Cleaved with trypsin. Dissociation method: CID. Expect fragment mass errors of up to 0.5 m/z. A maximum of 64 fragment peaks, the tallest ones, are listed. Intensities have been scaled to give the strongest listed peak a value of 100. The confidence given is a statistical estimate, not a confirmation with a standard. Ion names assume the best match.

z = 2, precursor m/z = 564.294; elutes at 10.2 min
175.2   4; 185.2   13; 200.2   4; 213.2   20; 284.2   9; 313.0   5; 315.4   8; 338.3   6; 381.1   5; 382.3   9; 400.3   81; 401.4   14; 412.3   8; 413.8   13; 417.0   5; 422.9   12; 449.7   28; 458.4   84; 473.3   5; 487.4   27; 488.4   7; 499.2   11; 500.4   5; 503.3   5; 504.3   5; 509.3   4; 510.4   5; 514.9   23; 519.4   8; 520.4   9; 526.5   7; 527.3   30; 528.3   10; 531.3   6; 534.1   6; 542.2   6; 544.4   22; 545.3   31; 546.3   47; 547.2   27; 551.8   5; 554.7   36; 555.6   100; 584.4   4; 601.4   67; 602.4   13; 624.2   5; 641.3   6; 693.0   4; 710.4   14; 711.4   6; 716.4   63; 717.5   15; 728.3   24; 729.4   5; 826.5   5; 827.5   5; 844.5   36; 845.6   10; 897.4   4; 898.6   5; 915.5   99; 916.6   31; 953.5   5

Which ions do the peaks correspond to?
175.2	y1
185.2	a2
213.2	b2
284.2	b3
382.3	y3-H2O
400.3	y3
401.4	y3+i
412.3	b4
413.8	y8-H2O(2+)
422.9	y8(2+)
458.4	y9(2+)
487.4	y4
488.4	y4+i
509.3	b5-H2O
510.4	b5-NH3
514.9	y10(2+)
526.5	y5-H2O
527.3	b5
528.3	b5+i
544.4	y5
555.6	prec-H2O(2+)
601.4	y6
602.4	y6+i
641.3	b7
710.4	b8-H2O
716.4	y7
717.5	y7+i
728.3	b8
729.4	b8+i
826.5	y8-H2O
827.5	y8-NH3
844.5	y8
845.6	y8+i
915.5	y9
916.6	y9+i
953.5	b10

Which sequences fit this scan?
VLAQDGGSPQR
Confidence: high, 99%

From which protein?
Protocadherin Fat 4 (CGI_10015666, K1PTY5), residues 3698 to 3708 (shared; other genes: 1).